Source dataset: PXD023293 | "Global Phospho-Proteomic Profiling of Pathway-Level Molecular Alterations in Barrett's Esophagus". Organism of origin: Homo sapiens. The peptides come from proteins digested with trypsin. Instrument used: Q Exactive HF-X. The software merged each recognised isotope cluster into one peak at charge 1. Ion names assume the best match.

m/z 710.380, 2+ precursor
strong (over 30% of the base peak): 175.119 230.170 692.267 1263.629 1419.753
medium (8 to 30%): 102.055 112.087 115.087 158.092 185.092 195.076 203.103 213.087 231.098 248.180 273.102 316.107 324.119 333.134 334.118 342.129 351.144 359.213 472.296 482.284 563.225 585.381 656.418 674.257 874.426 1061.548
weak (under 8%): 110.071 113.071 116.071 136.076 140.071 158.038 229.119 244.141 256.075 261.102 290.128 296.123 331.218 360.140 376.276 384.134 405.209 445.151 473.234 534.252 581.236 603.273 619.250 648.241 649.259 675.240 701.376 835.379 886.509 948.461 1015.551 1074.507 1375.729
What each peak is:
mz,ion
175.119,y1 +R
405.209,y3 +TE
534.252,y4 +E
835.379,y7 +ATE
948.461,y8 +I
1061.548,y9 +L
359.213,b1 +[TMT6plex]-E
472.296,b2 +L
585.381,b3 +I
656.418,b4 +A
886.509,b6 +TE
1015.551,b7 +E
158.092,y1-NH3
331.218,a1
701.376,parent-H2O²⁺
1419.753,parent
342.129,internal-TEE-H2O
360.140,internal-TEE
102.055,immonium E
112.087,immonium R-NH3
230.170,cleaved tag
Matches: {"[TMT6plex]-ELIATEETER": "almost certain, 99%"}
Elemental formula: C57[13C]4H103N14[15N]O23 | Monoisotopic mass: 1418.7456 Da | Bond coverage: 7 of 9 | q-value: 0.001 | Observed mass: 1418.745 Da | Termini: one end was not made by the enzyme | Order not fixed by the main ion series: T5-E6, T8-E9